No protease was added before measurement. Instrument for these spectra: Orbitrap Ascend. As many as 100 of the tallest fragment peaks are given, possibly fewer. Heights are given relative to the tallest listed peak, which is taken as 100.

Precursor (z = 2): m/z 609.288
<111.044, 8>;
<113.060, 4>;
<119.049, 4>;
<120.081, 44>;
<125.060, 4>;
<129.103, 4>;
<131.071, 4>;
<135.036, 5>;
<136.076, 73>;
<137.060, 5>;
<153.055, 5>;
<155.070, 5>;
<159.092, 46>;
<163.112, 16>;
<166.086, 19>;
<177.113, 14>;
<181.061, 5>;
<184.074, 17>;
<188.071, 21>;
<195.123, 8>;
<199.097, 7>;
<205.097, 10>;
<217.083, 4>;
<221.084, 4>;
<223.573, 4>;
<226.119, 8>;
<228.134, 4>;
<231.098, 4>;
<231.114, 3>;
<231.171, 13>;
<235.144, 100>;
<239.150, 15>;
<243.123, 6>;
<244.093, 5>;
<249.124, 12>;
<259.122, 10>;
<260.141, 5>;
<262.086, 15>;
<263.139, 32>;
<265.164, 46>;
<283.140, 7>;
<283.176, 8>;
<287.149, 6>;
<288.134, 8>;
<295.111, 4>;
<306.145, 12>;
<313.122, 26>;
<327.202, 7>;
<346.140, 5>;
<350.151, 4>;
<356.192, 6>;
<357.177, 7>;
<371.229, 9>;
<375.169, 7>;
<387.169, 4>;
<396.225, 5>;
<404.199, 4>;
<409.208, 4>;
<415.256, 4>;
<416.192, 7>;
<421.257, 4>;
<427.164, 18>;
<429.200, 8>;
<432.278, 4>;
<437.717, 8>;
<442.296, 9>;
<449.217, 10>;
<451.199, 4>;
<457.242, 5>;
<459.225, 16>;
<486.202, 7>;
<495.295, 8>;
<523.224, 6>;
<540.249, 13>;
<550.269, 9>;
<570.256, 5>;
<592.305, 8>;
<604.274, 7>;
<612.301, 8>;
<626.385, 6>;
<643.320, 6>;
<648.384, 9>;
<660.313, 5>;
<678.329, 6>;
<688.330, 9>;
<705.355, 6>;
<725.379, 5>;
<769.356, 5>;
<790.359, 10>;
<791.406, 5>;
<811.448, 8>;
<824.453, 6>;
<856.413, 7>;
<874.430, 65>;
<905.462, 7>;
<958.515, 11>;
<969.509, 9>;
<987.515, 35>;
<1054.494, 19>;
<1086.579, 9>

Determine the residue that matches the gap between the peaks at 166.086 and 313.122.
Here the gap is 147.036, a match for methionine (M) with oxidation with its residue mass of 147.035.

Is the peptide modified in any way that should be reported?
Yes. Modification list: oxidation on M8.

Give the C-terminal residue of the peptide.
The residue is phenylalanine (F).

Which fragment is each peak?
y1+ +F 166.086; y2+ +M[Oxidation] 313.122; y3+ +N 427.164; y4+ +L 540.249; y6+ +TQ 769.356; b2+ +VY 263.139; b3+ +W 449.217; b4+ +T 550.269; b5+ +Q 678.329; b6+ +L 791.406; b7+ +N 905.462; y2-CH4SO+ 249.124; y2-H2O+ 295.111; y4-NH3+ 523.224; y6-CH4SO+ 705.355; y8-CH4SO+ 1054.494; b5-H2O+ 660.313; a2+ 235.144; int QLN 356.192; int LNM[Oxidation] 375.169; int WTQ 416.192; int YWT 451.199; int TQLN 457.242; immonium F 120.081; immonium Y 136.076; immonium W 159.092

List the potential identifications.
1) VYWTQLNM[Oxidation]F - 0.99